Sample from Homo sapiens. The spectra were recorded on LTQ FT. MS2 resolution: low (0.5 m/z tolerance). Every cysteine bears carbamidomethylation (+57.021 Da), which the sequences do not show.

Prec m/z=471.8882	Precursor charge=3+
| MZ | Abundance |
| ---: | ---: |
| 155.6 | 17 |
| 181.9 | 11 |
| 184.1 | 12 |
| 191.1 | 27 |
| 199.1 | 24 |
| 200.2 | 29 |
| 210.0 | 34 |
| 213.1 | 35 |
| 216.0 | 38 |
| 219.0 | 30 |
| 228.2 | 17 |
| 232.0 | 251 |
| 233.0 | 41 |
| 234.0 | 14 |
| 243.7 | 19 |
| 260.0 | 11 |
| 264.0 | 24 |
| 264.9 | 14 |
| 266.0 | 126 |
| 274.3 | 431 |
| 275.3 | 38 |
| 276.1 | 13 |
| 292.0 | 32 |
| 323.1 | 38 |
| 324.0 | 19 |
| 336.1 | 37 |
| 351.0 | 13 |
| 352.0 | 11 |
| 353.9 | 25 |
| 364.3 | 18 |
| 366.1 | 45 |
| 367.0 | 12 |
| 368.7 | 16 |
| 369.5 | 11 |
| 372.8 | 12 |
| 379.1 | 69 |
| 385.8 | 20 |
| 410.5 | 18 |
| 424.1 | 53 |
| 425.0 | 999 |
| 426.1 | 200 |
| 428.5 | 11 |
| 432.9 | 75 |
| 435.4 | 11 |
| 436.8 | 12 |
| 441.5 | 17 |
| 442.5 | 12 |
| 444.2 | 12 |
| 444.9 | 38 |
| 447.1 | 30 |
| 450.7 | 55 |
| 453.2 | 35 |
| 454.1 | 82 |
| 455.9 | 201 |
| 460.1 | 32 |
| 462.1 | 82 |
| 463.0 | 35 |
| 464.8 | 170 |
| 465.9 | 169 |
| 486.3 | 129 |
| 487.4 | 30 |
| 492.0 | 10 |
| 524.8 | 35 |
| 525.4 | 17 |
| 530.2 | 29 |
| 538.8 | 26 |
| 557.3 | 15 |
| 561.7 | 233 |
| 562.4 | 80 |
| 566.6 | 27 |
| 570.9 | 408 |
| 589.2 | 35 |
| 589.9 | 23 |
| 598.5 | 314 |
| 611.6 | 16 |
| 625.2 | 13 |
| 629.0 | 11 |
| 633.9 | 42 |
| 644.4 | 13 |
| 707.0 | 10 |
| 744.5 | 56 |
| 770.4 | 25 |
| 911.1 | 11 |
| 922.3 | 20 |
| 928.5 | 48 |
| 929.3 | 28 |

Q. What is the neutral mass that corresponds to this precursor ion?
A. Evaluating 3 × (m/z − 1.00728) gives 1412.643 Da.

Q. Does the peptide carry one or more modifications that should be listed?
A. Affirmative: oxidation on M3 and oxidation on K4.

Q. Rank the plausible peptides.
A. FAM(ox)K(ox)EMGTPDVR (90%)

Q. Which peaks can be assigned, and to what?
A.
191.1  a(2)
219.0  b(2)
274.3  y(2)
366.1  b(3)
367.0  b(3) iso1
385.8  b(6)^2
455.9  b(8)-H2O^2
464.8  b(8)^2
486.3  y(4)
487.4  y(4) iso1
524.8  y(9)^2
561.7  b(10)-H2O^2
570.9  b(10)^2
598.5  y(10)^2
633.9  y(11)^2
770.4  b(6)
928.5  b(8)
929.3  b(8) iso1

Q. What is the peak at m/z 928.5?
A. m/z 928.5 is due to b(8), that is, the first 8 residues (FAMKEMGT), charge 1+.

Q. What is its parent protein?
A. Large ribosomal subunit protein eL31 (RPL31, P62899), residues 52 to 63.

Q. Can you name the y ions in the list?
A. y2, y4, y9, y10 and y11.

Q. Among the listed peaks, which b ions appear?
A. b2, b3, b6, b8 and b10.